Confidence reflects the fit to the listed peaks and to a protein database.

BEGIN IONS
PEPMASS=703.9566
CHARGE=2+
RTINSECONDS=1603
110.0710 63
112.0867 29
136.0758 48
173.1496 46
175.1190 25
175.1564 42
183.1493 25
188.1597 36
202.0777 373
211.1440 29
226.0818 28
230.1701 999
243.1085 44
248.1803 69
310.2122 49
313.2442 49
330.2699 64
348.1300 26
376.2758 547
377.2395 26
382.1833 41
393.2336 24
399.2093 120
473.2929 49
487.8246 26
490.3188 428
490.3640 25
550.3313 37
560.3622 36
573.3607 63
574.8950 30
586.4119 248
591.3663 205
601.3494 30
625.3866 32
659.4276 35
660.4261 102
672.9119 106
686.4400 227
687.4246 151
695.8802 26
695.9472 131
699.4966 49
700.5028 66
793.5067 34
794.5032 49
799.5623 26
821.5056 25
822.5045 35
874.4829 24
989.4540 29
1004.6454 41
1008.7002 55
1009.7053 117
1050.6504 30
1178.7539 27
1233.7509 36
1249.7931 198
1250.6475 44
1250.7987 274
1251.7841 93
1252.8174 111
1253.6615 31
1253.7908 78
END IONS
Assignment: NQRPIVIPIK[TMT6plex]
Confidence: confident, 99%
Lower-ranked matches: none found
Intensity explained: 35% | Bond coverage: 5 of 9 | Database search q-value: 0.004 | Observed mass: 1405.899 Da | Stretches of unproven order: N1-Q2, P4-V6, P8-I9
Ion assignments: immonium R-NH3 112.0867 | b2-NH3 226.0818 | cleaved tag 230.1701 | b2 243.1085 | y1 376.2758 | b3-NH3 382.1833 | b3 399.2093 | y3 586.4119 | y4 699.4966 | a7 793.5067 | b7 821.5056 | y7 1008.7002

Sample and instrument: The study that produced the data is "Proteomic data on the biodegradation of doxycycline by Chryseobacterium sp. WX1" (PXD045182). The sample analysed here came from Chryseobacterium sp. P567. The sample: strain: WX1; material: cells; time: 24 h; medium: doxycycline degradation medium. The sample was digested using trypsin. Measured on Orbitrap Exploris 480 (HCD).